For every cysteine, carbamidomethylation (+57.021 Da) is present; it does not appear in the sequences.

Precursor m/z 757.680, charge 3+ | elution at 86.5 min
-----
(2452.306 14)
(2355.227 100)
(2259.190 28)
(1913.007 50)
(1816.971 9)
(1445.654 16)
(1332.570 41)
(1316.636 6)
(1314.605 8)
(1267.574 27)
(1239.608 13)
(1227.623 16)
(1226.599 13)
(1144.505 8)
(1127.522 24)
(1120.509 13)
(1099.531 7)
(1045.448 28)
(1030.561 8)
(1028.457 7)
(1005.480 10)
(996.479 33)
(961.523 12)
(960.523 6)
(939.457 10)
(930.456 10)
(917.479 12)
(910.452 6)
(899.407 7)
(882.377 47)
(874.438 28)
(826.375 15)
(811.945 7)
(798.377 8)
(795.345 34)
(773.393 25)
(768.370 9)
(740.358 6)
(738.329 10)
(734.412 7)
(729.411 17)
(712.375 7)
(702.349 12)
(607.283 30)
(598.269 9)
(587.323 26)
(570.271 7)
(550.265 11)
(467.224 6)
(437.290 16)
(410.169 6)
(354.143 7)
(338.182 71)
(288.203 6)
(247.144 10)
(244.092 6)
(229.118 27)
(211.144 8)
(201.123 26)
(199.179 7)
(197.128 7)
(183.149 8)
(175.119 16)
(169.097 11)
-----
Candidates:
* VEMITDHIGMVYSGMGPDYR	99%
Mods: none | Calculated monoisotopic mass: 2270.0170 Da | Cleavages seen: 13 of 19 | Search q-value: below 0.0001 | Order not fixed by the main ion series: V1-E2, M3-H7, P17-D18
Marked peaks:
175.119: y1
338.182: y2
550.265: y4
607.283: y5
738.329: y6
795.345: y7
882.377: y8
1045.448: y9
1144.505: y10
1332.570: y12
1445.654: y13
229.118: b2
826.375: b7
939.457: b8
996.479: b9
1127.522: b10
1226.599: b11
201.123: a2
798.377: a7
1099.531: a10
354.143: int(TDH)
467.224: int(ITDH)
Probable second peptide in the scan: VFFDMTADGQAVGR, charge 2, m/z 757.36; its peaks: b2 247.144, y6 587.323, y7 702.349, y8 773.393, y9 874.438, y10 1005.480, y11 1120.509, y12 1267.574

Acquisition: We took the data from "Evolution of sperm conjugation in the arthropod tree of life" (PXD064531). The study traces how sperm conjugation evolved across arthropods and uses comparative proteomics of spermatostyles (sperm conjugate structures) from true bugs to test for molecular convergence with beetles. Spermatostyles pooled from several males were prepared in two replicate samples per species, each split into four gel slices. Conditions of this sample: organism: Cuerna striata; material: spermatostyles (pooled from several males); extract: SDS-PAGE gel slice, in-gel tryptic digest; fraction: gel slice 4. Cleavage enzyme: trypsin. Mass spectrometer used: Orbitrap Fusion Lumos.